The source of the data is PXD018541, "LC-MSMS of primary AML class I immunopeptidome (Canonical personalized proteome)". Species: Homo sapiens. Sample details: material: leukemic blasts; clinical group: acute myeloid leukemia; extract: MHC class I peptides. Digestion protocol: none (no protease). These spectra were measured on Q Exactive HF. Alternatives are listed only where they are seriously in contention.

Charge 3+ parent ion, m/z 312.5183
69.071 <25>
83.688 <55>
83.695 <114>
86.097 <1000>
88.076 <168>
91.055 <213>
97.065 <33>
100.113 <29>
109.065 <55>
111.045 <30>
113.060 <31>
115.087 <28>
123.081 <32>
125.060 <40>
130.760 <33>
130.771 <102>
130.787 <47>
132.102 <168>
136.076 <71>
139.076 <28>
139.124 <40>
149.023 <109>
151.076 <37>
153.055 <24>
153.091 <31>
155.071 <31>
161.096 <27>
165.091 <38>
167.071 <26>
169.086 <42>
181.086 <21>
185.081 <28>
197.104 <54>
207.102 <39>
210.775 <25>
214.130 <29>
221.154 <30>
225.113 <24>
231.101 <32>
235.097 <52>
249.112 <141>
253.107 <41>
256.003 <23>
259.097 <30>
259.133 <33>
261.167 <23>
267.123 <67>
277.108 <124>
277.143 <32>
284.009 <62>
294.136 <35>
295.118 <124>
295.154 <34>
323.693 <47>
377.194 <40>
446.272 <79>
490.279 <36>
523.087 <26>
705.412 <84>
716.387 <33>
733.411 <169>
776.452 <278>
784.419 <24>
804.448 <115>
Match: GRYIRSAL
Conf.: 0.99
Modified residues: none; Elemental formula: C41H70N14O11; Bond coverage: 6 of 7; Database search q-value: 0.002; Taxon: Homo sapiens
Identified fragments: L/I immonium (86.097) | a7 (776.452) | b6 (733.411) | y1 (132.102) | b7 (804.448) | a6 (705.412) | y4 (446.272) | Y immonium (136.076) | b2-NH3 (197.104) | b5 2+ (323.693) | b3 (377.194) | b4 (490.279) | b6-NH3 (716.387) | b2 (214.130)